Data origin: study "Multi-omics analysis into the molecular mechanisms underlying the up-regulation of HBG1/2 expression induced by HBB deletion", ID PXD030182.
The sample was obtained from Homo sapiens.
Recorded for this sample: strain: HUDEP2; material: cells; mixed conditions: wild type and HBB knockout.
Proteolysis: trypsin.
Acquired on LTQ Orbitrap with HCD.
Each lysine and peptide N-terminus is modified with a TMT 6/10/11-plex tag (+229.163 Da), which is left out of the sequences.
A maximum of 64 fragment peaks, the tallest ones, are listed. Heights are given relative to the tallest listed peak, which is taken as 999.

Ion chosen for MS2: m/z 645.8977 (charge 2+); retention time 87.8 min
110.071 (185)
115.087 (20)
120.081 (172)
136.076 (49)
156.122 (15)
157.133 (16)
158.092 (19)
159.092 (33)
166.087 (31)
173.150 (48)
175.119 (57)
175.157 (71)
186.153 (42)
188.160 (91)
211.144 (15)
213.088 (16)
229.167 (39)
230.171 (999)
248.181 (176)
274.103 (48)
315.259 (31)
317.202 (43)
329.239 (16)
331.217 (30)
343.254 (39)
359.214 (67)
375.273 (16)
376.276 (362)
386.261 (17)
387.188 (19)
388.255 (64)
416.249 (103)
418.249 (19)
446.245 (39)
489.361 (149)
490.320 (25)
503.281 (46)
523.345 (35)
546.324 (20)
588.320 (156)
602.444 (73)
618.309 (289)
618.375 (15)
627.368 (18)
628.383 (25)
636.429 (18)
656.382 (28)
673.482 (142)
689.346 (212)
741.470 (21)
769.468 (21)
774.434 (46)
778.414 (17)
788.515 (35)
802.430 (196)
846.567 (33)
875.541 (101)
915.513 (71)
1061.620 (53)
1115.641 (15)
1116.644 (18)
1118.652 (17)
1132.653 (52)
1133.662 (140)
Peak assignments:
* 376.276 = y1
* 489.361 = y2
* 602.444 = y3
* 673.482 = y4
* 788.515 = y5
* 875.541 = y6
* 416.249 = b1
* 503.281 = b2
* 618.309 = b3
* 689.346 = b4
* 802.430 = b5
* 915.513 = b6
* 388.255 = a1
* 774.434 = a5
* 274.103 = int(SDA)
* 387.188 = int(SDAL)
* 159.092 = W immonium
* 230.171 = intact tag
Possible identities:
- WSDALIK | confident, 99%
Monoisotopic mass: 1289.7749 Da; Mass error: +4.6 ppm; Matched intensity: 59%; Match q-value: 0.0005; From protein: Kinesin-like protein KIF13A (KIF13A, Q9H1H9); Species: Homo sapiens; Measured neutral mass: 1289.781 Da; Order taken from the database: none